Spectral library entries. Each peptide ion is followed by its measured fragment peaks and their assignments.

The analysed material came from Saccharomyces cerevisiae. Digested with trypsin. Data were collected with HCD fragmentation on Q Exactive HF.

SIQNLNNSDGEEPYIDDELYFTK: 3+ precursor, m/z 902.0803
136.076  549 <imm Y> / 173.129  385 <a2+> / 201.124  174 <b2+> / 203.102  138 /
233.128  541 <int. PY-CO> / 243.109  151 <int. QN> / 248.161  220 <y2+> / 249.161  145 /
261.124  425 <int. PY> / 265.118  173 / 329.183  166 <b3+> / 366.166  294 /
395.228  440 <y3+> / 443.225  178 <b4+> / 473.188  166 <int. IDDE> / 489.235  173 <int. PYID> /
512.242  140 / 527.297  134 / 556.310  330 <b5+> / 558.294  333 <y4+> /
636.245  145 / 641.307  195 / 654.349  152 <y5-NH3+> / 659.316  266 /
671.378  175 <y5+> / 702.340  393 <y11++> / 800.420  181 <y6+> / 827.420  157 /
846.388  137 / 915.446  272 <y7+> / 940.491  509 / 1030.473  1000 <y8+> /
1053.575  358 / 1143.557  725 <y9+> / 1181.629  204 / 1306.623  332 <y10+> /
1307.644  206 / 1325.696  286 / 1403.674  739 <y11+> / 1438.768  270
Certainty: 0.99